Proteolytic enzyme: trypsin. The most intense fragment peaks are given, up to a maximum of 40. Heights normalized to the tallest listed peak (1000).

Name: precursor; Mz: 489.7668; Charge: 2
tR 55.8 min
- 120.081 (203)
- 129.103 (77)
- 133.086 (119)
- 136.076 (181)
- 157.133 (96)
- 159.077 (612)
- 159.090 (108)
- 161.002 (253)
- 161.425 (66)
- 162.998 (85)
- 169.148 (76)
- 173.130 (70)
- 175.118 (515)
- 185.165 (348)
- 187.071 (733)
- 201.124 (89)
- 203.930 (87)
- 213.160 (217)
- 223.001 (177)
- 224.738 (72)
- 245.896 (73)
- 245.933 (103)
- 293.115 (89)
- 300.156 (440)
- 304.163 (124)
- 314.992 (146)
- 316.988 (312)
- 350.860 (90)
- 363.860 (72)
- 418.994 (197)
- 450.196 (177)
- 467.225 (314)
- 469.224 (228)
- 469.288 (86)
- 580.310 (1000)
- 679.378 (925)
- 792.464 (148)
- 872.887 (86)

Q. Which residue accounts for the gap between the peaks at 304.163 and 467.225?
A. Subtraction gives 163.062, which matches the residue mass of tyrosine (Y) (163.063).

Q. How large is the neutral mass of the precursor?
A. That works out to 977.519 Da: (m/z − 1.00728) × 2.

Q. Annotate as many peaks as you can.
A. 175.118: y1 +R; 304.163: y2 +E; 467.225: y3 +Y; 580.310: y4 +L; 679.378: y5 +V; 792.464: y6 +L; 187.071: b2 +DA; 300.156: b3 +L; 450.196: y3-NH3; 159.077: a2; 185.165: LV-CO internal; 213.160: LV internal; 293.115: YE internal; 136.076: imm. Y

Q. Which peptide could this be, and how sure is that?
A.
* DALVLYER	0.99

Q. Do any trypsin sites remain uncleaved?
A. Zero.

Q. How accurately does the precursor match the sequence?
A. The m/z should be 489.7664 in theory, so the error is +0.9 ppm.

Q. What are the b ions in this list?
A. b2 and b3.

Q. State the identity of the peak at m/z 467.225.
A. The peak at m/z 467.225 belongs to y3, i.e. the last 3 residues (YER), charge 1+.